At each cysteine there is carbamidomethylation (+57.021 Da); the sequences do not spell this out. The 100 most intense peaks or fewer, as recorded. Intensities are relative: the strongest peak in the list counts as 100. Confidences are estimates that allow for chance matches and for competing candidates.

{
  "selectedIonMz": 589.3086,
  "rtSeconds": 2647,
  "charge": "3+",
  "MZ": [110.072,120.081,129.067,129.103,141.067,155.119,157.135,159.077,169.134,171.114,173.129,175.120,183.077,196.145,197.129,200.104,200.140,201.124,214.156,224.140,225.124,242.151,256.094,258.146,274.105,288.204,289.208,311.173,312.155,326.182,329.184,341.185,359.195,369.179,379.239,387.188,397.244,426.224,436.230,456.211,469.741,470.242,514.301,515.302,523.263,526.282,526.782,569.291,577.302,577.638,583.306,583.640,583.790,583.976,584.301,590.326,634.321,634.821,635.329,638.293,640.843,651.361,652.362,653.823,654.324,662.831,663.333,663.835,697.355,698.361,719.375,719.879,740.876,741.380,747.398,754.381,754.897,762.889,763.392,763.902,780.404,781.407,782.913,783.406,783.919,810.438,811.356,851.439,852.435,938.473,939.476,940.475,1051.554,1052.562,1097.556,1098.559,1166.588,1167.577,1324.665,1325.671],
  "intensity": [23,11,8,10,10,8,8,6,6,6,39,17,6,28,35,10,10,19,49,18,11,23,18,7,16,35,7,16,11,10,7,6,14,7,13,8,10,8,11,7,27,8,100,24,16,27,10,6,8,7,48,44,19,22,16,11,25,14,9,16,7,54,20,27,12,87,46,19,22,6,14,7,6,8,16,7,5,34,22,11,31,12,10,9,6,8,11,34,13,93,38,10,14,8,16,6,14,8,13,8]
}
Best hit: QLSIGTDISAQ[Deamidated]HPELR - 99%
Modifications: deamidation on Q11
Elemental formula: C75H124N22O27
Error: +1.9 ppm
Bond coverage: 13 of 15
From protein: Secernin-2 (SCRN2, Q96FV2)
Residues: 194-209
Species: Homo sapiens
Stretches of unproven order: Q1-L2, P13-E14
Fragment annotation: y1 (175.120), y2 (288.204), y4 (514.301), y5 (651.361), y5^2 (326.182), y6 (780.404), y7 (851.439), y7^2 (426.224), y8 (938.473), y8^2 (469.741), y9 (1051.554), y9^2 (526.282), y10 (1166.588), y11^2 (634.321), y12 (1324.665), y12^2 (662.831), y13^2 (719.375), y14^2 (762.889), b2 (242.151), b3 (329.184), y12-H2O^2 (653.823), y14-NH3^2 (754.381), b2-H2O (224.140), b2-NH3 (225.124), b3-H2O (311.173), b3-NH3 (312.155), b7-H2O (697.355), b8-H2O (810.438), b11-H2O (1097.556), a2 (214.156), p-H2O^3 (583.306), internal GT-H2O (141.067), internal GT (159.077), internal IG (171.114), internal LS-CO (173.129), internal LS (201.124), internal GTD-H2O (256.094), internal SIG (258.146), internal GTD (274.105), internal SIGT (359.195), internal IGTD (387.188), H immonium (110.072), y2 13C (289.208), y8^2 13C (470.242), y4 13C (515.302), y9^2 13C (526.782), p-H2O^3 13C (583.640), p-H2O^3 13C2 (583.976), y11^2 13C (634.821), y5 13C (652.362), y12-H2O^2 13C (654.324), y12^2 13C (663.333), y12^2 13C2 (663.835), b7-H2O 13C (698.361), y13^2 13C (719.879), y14^2 13C (763.392), y6 13C (781.407), y7 13C (852.435), y8 13C (939.476), y8 13C2 (940.475), y9 13C (1052.562), b11-H2O 13C (1098.559), y12 13C (1325.671)

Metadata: Derived from Homo sapiens. Fragment ions were generated by HCD.